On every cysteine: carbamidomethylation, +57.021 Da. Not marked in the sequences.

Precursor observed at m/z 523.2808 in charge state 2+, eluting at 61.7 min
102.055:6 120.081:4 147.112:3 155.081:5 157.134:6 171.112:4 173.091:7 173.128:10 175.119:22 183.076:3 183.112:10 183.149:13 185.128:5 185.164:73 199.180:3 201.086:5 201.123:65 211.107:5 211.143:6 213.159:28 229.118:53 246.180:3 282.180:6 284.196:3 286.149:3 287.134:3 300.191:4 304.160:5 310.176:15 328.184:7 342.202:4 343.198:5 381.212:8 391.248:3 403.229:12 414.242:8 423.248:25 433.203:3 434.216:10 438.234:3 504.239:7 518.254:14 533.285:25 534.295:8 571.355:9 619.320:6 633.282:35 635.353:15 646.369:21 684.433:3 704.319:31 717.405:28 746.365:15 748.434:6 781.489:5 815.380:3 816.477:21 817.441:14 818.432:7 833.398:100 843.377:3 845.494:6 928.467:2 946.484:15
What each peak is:
y1 175.119
y2 304.160
y3 403.229
y4 518.254
y5 633.282
y6 746.365
y7 833.398
y8 946.484
b2 213.159
b3 300.191
y2-H2O 286.149
y2-NH3 287.134
y7-H2O 815.380
y8-H2O 928.467
b3-H2O 282.180
a2 185.164
imm E 102.055
Peptide call: VLSLDDVER
Conf.: almost certain
Mods: none | Chemical formula: C44H76N12O17 | Calculated monoisotopic mass: 1044.5451 Da | Share of listed intensity explained: 40% | From protein: CID domain-containing protein (AXG93_509s1030, A0A176WAM3) | Location: 246-254 | Neutral mass: 1044.547 Da | Stretches of unproven order: none
Probable second peptide in the scan: EVVAIVMQR, charge 2, m/z 522.80; its peaks: b2 229.118, b3 328.184, y3 434.216, y4 533.285, y5 646.369, y6 717.405, y7 816.477

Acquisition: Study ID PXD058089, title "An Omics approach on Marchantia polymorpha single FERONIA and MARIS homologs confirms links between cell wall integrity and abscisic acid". Organism(s): Marchantia polymorpha. The peptides result from digestion with trypsin. Fragment spectra were generated by HCD and measured on Q Exactive Plus.